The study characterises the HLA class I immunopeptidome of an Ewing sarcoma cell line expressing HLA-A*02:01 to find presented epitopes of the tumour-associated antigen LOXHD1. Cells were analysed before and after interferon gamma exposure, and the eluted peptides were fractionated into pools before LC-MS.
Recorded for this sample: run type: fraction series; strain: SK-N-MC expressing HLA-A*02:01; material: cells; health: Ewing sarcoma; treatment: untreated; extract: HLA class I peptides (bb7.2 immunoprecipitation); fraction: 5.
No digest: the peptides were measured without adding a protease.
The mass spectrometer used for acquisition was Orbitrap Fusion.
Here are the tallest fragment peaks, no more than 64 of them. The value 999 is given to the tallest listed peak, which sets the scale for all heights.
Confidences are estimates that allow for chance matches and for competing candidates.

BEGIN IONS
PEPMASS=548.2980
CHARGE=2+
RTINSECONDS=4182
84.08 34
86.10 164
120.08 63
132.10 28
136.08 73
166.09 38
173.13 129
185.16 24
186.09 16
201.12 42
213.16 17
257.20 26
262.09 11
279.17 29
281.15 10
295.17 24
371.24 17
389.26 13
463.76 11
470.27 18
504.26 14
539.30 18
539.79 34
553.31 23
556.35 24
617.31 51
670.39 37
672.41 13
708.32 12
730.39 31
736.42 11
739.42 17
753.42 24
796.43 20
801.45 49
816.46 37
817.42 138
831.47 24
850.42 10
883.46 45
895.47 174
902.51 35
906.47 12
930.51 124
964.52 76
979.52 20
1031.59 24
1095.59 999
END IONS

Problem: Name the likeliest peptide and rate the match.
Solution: SIGKGLGGM(+15.99)LF
Est. probability: 0.99
Close rivals: none

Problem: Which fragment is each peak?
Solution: 84.08 [immonium K-NH3], 86.10 [immonium L/I], 120.08 [immonium F], 166.09 [y1+], 173.13 [a2+], 201.12 [b2+], 262.09 [GGM(+15.99) internal], 279.17 [y2+], 539.30 [precursor-H2O++], 539.79 [precursor-NH3++], 556.35 [b6+], 670.39 [b8+], 753.42 [b9-CH4SO+], 817.42 [b9+], 831.47 [y9-CH4SO+], 895.47 [y9+], 902.51 [a10+], 930.51 [b10+]

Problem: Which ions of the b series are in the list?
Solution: b2, b6, b8, b9 and b10.